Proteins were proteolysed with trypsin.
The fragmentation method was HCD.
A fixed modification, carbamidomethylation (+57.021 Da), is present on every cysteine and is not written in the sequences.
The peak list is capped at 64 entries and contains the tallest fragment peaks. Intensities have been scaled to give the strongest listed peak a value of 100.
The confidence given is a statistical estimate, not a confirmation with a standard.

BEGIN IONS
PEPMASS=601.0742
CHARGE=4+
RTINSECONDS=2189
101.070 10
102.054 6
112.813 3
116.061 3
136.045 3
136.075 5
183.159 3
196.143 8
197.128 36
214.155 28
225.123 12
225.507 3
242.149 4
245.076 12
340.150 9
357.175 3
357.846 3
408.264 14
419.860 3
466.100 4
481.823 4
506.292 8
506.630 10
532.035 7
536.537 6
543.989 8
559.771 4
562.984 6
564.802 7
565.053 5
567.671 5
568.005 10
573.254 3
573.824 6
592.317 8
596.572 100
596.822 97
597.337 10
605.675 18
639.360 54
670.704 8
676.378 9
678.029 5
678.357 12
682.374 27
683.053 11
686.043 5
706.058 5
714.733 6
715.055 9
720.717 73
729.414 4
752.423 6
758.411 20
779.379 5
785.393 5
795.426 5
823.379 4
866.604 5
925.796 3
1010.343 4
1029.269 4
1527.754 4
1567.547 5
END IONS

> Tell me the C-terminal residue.
The residue is lysine (K).

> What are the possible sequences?
QLDETNALLRTESDTAARLRK [99%]

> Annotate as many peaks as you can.
596.572 (precursor-H2O++++) | 596.822 (precursor-NH3++++) | 720.717 (y19+++) | 639.360 (y17+++) | 214.155 (a2) | 682.374 (y18+++) | 758.411 (y20+++) | 605.675 (y16+++) | 408.264 (y7++) | 245.076 (DE internal) | 225.123 (b2-NH3) | 506.630 (y13+++ iso1) | 568.005 (y15+++ iso1) | 101.070 (a1) | 340.150 (b3-NH3) | 543.989 (y14+++) | 506.292 (y13+++) | 564.802 (y10-H2O++) | 102.054 (imm(E)) | 573.824 (y10++) | 567.671 (y15+++) | 242.149 (b2) | 357.175 (b3)